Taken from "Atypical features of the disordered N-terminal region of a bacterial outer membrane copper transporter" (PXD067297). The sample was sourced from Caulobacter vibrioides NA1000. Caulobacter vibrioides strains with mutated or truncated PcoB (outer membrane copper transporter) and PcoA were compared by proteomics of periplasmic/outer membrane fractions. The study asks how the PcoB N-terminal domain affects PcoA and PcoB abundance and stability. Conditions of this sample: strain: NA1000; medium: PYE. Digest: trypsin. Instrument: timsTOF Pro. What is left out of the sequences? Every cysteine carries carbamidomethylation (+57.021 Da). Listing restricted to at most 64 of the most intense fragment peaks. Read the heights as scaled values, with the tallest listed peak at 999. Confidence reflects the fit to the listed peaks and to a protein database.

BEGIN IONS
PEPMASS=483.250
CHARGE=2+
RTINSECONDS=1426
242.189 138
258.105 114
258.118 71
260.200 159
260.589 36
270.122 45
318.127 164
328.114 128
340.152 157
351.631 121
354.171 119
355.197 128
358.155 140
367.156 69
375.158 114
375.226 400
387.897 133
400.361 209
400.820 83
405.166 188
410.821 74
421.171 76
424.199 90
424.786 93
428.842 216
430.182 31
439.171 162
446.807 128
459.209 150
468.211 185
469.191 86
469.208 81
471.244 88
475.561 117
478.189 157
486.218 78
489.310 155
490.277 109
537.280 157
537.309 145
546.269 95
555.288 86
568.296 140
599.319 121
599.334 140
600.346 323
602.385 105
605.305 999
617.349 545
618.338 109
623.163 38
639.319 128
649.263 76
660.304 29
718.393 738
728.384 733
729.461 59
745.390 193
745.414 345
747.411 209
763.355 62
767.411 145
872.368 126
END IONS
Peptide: GYQELDLK, 98%
Chemical formula: C43H68N10O15 | Intensity explained: 27% | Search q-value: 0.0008 | From protein: TonB-dependent receptor (CCNA_00138, A0A0H3C625) | Location: 192-199 | Organism: Caulobacter vibrioides | Order taken from the database: G1-Y2, L7-K8
Fragment assignments:
mz,ion
242.189,y2-H2O
260.200,y2
375.226,y3
421.171,int(YQE)
471.244,int(ELDL)
478.189,b4
486.218,int(QELD)
599.334,y5-H2O
617.349,y5
728.384,y6-NH3
745.414,y6